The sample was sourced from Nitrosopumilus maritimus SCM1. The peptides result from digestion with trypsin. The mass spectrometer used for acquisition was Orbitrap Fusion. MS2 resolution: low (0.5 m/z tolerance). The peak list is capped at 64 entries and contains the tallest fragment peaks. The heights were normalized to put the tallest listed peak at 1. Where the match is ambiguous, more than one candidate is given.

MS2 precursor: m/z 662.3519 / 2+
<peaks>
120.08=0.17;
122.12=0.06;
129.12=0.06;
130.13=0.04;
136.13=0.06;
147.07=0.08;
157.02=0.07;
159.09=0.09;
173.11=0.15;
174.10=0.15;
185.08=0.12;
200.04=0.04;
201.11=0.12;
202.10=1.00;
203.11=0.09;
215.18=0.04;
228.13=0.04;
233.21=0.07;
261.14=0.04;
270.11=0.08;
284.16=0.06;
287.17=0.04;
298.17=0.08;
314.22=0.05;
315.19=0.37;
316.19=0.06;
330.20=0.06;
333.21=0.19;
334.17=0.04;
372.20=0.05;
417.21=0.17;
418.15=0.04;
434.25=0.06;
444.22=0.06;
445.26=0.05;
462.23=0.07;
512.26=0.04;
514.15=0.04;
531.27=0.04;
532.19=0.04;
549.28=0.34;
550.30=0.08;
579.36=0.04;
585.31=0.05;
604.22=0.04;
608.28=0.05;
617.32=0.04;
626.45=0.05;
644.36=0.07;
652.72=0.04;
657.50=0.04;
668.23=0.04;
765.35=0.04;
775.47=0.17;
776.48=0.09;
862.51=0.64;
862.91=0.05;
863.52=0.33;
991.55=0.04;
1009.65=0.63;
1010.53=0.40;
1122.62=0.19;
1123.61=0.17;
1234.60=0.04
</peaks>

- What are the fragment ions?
  y1 147.07
y2 333.21
y7 862.51
y8 1009.65
y9 1122.62
b2 202.10
b3 315.19
y1-H2O 129.12
b2-NH3 185.08
b3-NH3 298.17
a3 287.17
a4 434.25
y4 or b5 549.28
y6 or b7 775.47
imm F 120.08
imm W 159.09
y8 M+1 1010.53
y9 M+1 1123.61

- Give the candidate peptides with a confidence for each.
  SNLFSLLSEWK (99%)